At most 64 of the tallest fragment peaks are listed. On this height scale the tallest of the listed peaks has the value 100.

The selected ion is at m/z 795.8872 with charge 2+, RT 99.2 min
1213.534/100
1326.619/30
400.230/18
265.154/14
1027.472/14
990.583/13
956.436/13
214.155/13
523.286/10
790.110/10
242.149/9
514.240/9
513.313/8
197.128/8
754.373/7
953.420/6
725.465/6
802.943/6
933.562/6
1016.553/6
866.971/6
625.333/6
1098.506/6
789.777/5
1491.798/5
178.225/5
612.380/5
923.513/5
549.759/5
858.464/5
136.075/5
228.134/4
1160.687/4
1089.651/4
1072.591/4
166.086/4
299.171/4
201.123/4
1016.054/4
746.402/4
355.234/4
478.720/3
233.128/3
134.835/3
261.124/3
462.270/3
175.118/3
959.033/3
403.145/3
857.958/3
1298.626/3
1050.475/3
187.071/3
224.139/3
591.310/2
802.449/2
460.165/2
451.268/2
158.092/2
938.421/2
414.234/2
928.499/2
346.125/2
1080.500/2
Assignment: YPPPAVESDAADIVF
Est. probability: 90%
Also possible: PYPPAVESDAADIVF [5%]
Modified residues: none
Calculated mass: 1589.7613 Da
Error: -0.9 ppm
Matched intensity: 48%
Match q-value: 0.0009
From protein: Collagen alpha-3(VI) chain (COL6A3, P12111)
Organism: Homo sapiens
Measured neutral mass: 1589.760 Da
Order taken from the database: Y1-P2, P3-V6, S8-D9
Explained peaks (first sequence):
1213.534 → b12+
1326.619 → b13+
265.154 → y2+
1027.472 → b10+
956.436 → b9+
754.373 → b7+
625.333 → b6+
1098.506 → b11+
136.075 → Y immonium
166.086 → y1+
233.128 → a2+
261.124 → b2+
462.270 → PPPAV internal
403.145 → ESDA internal
1298.626 → a13+
187.071 → DA internal
591.310 → PPPAVE internal
938.421 → b9-H2O+
1080.500 → b11-H2O+

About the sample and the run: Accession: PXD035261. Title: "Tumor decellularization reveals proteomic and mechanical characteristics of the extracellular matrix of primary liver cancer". Sampled organism(s): Homo sapiens. Peptides were generated by digestion with trypsin. Spectra were recorded on Orbitrap Fusion Lumos using HCD fragmentation.